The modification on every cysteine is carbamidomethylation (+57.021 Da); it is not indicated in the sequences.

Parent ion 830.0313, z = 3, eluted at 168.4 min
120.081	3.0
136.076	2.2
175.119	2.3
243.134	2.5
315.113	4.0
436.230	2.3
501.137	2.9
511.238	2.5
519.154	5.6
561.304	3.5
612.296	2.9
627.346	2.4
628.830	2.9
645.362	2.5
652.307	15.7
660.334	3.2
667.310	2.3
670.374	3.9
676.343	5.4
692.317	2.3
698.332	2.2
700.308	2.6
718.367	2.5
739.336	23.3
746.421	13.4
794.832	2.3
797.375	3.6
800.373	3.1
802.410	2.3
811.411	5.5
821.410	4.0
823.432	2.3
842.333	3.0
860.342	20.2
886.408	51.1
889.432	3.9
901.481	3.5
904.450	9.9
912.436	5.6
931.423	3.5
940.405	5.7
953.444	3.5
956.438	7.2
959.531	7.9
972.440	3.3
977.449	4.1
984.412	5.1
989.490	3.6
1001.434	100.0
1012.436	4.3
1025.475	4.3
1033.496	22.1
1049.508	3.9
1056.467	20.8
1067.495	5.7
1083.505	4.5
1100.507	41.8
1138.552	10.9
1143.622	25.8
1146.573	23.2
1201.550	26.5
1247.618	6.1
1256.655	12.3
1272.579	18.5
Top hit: ELVQCDDPVCATVDFSSENFR
Reliability: 0.99
Other candidates: nothing close
PTMs: only the fixed ones
Mass error: +1.5 ppm
Bond coverage: 12 of 20
From protein: M16 family peptidase, putative (BN1205_031390, B9QNA3)
Location: 414-434
Order not fixed by the main ion series: E1-L2, V3-D7, P8-V9, S17-E18, N19-F20
Identified fragments:
  175.119 y1
  436.230 y3
  652.307 y5
  739.336 y6
  886.408 y7
  1001.434 y8
  1100.507 y9
  1201.550 y10
  1272.579 y11
  243.134 b2
  860.342 b7
  1056.467 b9
  984.412 y8-NH3
  842.333 b7-H2O
  519.154 int. QCDD
  120.081 imm F

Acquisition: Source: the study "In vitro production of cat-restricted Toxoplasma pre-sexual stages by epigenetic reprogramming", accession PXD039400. The study's record names Homo sapiens and Toxoplasma gondii RH. Sample details: strain: RH AP2XII-1 mAID / AP2XI-2 mAID; material: infected human foreskin fibroblast cells; genotype: AP2XII-1 and AP2XI-2 conditional double knockdown (auxin-inducible degron); treatment: indole-3-acetic acid (AP2 depletion); time: 48 h; medium: DMEM with 10% fetal bovine serum. Peptides were produced with trypsin as the protease. Instrument | Q Exactive HF.